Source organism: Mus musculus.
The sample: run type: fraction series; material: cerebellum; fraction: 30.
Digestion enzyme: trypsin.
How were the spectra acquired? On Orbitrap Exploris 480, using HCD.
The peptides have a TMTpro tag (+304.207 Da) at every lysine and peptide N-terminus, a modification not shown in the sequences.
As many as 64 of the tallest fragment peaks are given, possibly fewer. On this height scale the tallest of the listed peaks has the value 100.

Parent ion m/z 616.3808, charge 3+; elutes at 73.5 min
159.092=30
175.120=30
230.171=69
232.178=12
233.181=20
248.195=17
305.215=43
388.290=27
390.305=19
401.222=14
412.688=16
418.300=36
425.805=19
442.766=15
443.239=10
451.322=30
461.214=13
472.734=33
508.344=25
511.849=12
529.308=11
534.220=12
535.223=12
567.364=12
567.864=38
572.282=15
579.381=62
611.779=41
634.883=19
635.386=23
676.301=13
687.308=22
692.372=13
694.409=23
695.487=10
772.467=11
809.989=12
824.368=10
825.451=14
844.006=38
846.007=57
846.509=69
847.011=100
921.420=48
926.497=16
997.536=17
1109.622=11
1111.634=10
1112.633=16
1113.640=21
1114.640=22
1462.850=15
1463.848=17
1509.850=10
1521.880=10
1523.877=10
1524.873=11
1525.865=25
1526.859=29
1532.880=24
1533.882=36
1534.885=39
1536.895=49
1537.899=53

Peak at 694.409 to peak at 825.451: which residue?
Between the peaks lies a gap of 131.042, matching methionine (M), for which the residue mass is 131.040.

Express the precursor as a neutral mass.
Computed: 1846.121 Da. Method: (m/z − 1.00728) × 3.

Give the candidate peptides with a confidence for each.
LKATMDAGK, probability 0.99

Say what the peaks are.
y(1) = 451.322, y(2) = 508.344, y(3) = 579.381, y(4) = 694.409, y(5) = 825.451, y(6) = 926.497, y(7) = 997.536, b(1) = 418.300, b(2)^2 = 425.805, b(4)^2 = 511.849, b(6)^2 = 634.883, a(1) = 390.305, whole tag = 305.215, b(6)^2+i = 635.386

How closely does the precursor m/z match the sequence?
+2.0 ppm, based on a calculated m/z of 616.3795.